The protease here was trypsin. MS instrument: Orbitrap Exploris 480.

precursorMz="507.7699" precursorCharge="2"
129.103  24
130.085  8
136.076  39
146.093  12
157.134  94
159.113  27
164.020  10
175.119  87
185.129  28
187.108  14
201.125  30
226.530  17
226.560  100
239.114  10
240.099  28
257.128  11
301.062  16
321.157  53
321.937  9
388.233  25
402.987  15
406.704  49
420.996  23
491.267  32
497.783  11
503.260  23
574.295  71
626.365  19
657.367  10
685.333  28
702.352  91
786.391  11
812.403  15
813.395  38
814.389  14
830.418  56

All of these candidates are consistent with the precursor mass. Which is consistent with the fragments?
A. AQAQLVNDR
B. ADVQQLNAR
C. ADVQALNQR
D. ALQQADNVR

Selected: D, ALQQADNVR. Series b and y, matched ions: 2 for A, 1 for B, 1 for C and 7 for D.

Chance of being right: 0.99
Fragment assignments: {"a2": 157.134, "y6": 702.352, "y1": 175.119, "y5": 574.295, "y7": 830.418, "y7-H2O^2+": 406.704, "y7-NH3": 813.395, "b2": 185.129, "y6-NH3": 685.333, "y3": 388.233, "y4": 503.260, "y7-H2O": 812.403}